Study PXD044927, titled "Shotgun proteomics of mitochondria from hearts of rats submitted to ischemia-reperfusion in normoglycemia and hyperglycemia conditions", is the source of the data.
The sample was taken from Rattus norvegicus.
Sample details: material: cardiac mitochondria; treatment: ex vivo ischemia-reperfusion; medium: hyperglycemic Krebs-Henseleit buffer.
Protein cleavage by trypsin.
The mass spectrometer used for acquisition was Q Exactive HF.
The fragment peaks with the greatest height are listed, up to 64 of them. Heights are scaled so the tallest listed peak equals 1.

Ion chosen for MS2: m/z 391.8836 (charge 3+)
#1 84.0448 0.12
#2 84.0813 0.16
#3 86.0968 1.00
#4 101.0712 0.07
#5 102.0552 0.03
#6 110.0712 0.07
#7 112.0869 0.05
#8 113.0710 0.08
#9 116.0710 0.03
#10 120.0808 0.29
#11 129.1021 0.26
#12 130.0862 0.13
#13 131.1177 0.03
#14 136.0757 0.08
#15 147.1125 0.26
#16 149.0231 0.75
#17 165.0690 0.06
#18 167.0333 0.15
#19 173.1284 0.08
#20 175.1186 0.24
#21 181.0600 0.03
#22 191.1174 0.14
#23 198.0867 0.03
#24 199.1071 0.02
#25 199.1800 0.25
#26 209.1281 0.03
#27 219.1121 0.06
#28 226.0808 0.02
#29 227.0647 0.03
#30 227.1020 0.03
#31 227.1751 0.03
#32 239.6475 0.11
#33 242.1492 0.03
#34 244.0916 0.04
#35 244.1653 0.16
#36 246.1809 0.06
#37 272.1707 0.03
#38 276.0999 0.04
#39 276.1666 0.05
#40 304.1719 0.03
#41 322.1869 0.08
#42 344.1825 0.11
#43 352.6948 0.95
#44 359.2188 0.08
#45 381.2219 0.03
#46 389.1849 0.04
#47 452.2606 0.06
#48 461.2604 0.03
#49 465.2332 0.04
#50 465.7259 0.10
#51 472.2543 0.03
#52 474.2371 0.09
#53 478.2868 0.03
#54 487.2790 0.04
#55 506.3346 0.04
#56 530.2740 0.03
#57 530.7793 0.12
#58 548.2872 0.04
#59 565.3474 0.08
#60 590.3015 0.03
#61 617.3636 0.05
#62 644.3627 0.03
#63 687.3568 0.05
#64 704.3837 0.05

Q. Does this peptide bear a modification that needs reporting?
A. Modifications to report: none.

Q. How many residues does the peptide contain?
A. A total of 9 residues.

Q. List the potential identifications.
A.
1) IIQDPEFRR: confident, 99%

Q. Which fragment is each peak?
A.
- imm. E-18, 84.0448
- imm. L/I, 86.0968
- imm. Q, 101.0712
- imm. E, 102.0552
- imm. R-17, 112.0869
- imm. F, 120.0808
- y1, 175.1186
- int PE-28, 199.1071
- a2, 199.1800
- int PE, 227.1020
- b2, 227.1751
- y3^2, 239.6475
- int IQ, 242.1492
- int QD, 244.0916
- y4^2, 304.1719
- y5-17^2, 344.1825
- y5^2, 352.6948
- y3-17, 461.2604
- y7-18^2, 465.2332
- y7-17^2, 465.7259
- y7^2, 474.2371
- y3, 478.2868
- int PEFR, 530.2740
- y8^2, 530.7793
- y4-17, 590.3015
- y5-17, 687.3568
- y5, 704.3837

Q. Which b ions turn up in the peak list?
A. b2.

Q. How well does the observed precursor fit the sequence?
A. The calculated m/z equals 391.8840; accordingly, the error equals -1.1 ppm.

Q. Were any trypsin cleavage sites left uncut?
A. 1, after R8.

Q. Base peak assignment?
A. At m/z 86.0968 the ion is imm. L/I, which denotes the immonium ion of leucine or isoleucine.